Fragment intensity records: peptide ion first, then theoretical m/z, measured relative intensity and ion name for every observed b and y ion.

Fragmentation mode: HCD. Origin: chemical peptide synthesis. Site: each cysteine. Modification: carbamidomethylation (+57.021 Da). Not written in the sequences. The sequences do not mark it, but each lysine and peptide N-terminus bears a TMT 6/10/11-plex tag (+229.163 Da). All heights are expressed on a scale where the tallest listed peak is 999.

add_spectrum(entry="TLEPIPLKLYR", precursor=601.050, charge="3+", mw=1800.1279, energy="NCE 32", mz=[175.119,331.218,338.182,444.302,451.266,509.834,566.376,573.345,614.903,670.397,675.942,679.424,732.484,735.966,783.481,808.524,814.015,921.608,1018.661,1131.745,1228.798], h=[310,110,30,120,30,410,20,999,919,120,130,100,170,180,240,20,320,20,300,10,60], ann=["y1","b1","y2","b2","y3","y6²⁺","y7²⁺","b3","y8²⁺","b4","b8²⁺","y9²⁺","b9²⁺","y10²⁺","b5","y4","b10²⁺","y5","y6","y7","y8"])

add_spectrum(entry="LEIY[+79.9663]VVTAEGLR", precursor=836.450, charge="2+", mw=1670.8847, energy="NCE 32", mz=[175.119,288.203,343.254,345.224,472.297,474.267,545.304,585.381,646.352,745.420,828.411,844.489,927.479,1026.547,1087.518,1127.595,1198.632,1200.602,1327.675,1384.696,1497.780], h=[629,120,999,639,679,130,190,150,240,120,170,160,250,260,120,100,90,310,200,100,140], ann=["y1","y2","b1","y3","b2","y4","y5","b3","y6","y7","b4","y8","b5","b6","y9","b7","b8","y10","b9","b10","b11"])

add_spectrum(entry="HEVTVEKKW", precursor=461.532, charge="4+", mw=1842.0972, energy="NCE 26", mz=[205.097,248.639,298.174,348.698,367.229,460.310,496.272,524.831,547.010,562.355,574.366,595.340,624.889,674.424,696.388], h=[50,150,130,100,170,130,400,460,20,80,420,120,999,90,80], ann=["y1","b2²⁺","b3²⁺","b4²⁺","b1","y3²⁺","b2","y4²⁺","b8³⁺","y2","y5²⁺","b3","y6²⁺","y7²⁺","b4"])

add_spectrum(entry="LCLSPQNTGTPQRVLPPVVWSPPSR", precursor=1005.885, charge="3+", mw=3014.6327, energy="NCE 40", mz=[175.119,262.151,343.254,359.204,365.188,456.257,464.256,503.285,543.289,561.309,616.369,703.401,729.368,828.436,841.946,857.991,891.480,927.505,928.512,948.022,1024.557,1042.555,1045.075,1094.609,1108.600,1121.610,1144.143,1157.127,1200.624,1234.694,1257.185,1301.672,1333.763,1337.200], h=[639,70,460,130,230,529,110,539,110,110,350,629,200,110,160,160,200,80,170,270,190,100,90,180,70,999,70,290,320,270,110,230,180,140], ann=["y1","y2","b1","y3","y6²⁺","y4","y8²⁺","b2","y5","y10²⁺","b3","b4","y6","y7","b13²⁺","y15²⁺","b14²⁺","y8","b6","b15²⁺","y9","b7","b17²⁺","b18²⁺","y20²⁺","y10","b19²⁺","y21²⁺","b9","y11","y23²⁺","b10","y12","y24²⁺"])

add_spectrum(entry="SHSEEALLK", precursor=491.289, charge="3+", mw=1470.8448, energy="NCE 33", mz=[227.634,245.184,271.150,301.726,317.202,335.672,376.276,400.193,435.711,454.261,489.360,492.253,541.293,602.444,670.336,673.481,799.378,802.524,870.415,983.500], h=[50,10,130,10,10,280,669,739,999,150,779,90,50,270,40,130,60,60,130,30], ann=["b2²⁺","y2²⁺","b3²⁺","y3²⁺","b1","b4²⁺","y1","b5²⁺","b6²⁺","b2","y2","b7²⁺","b3","y3","b4","y4","b5","y5","b6","b7"])

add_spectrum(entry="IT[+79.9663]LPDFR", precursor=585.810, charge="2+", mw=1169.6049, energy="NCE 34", mz=[175.119,322.187,343.254,524.268,534.267,637.352,647.351,849.432], h=[60,999,70,30,50,40,70,100], ann=["y1","y2","b1","b2","y4","b3","y5","b5"])

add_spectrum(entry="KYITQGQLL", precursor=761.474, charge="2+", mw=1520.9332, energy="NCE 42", mz=[132.102,245.186,482.815,546.845,575.355,587.428,639.385,695.927,750.491,863.576,964.623,1092.682,1149.703,1277.762], h=[110,170,589,799,999,629,599,30,420,260,150,160,140,50], ann=["y1","y2","b4²⁺","b5²⁺","b6²⁺","b1","b7²⁺","b8²⁺","b2","b3","b4","b5","b6","b7"])